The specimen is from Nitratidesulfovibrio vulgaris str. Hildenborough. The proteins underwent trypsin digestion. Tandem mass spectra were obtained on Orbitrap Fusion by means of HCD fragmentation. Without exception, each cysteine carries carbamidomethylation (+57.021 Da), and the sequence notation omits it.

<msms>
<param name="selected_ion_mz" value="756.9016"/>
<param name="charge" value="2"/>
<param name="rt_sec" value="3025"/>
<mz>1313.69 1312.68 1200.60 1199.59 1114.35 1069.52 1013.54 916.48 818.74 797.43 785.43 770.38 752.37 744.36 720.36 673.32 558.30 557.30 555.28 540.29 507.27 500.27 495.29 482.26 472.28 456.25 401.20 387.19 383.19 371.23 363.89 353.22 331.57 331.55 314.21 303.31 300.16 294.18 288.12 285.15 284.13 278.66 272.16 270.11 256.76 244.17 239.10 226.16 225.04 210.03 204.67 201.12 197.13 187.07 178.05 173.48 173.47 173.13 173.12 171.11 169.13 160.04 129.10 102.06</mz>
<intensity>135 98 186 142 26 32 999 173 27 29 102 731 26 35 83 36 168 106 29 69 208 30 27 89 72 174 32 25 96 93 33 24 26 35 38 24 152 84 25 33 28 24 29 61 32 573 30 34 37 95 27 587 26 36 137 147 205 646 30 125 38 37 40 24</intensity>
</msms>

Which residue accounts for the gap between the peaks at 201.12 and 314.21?
Between the peaks lies a gap of 113.09, matching leucine or isoleucine (L/I), for which the residue mass is 113.08.

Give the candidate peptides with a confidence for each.
TVLGEPPVYTPDPK
Confidence: almost certain, 99%

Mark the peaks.
1013.54 y9, 173.13 a2, 201.12 b2, 244.17 y2, 507.27 y9++, 1200.60 y11 iso1, 456.25 y4, 916.48 y8, 558.30 internal PPVYT, 300.16 internal LGE, 1199.59 y11, 1313.69 y12 iso1, 171.11 internal LG, 557.30 y5, 1312.68 y12, 371.23 b4, 482.26 b5-H2O, 294.18 internal PPV, 720.36 y6, 472.28 a5, 129.10 y1-H2O, 169.13 internal PV-CO, 314.21 b3, 673.32 internal PVYTPD, 187.07 internal GE, 226.16 y2-H2O, 500.27 b5, 284.13 internal GEP, 197.13 internal PV, 353.22 b4-H2O, 102.06 immonium E

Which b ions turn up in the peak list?
b2, b3, b4 and b5.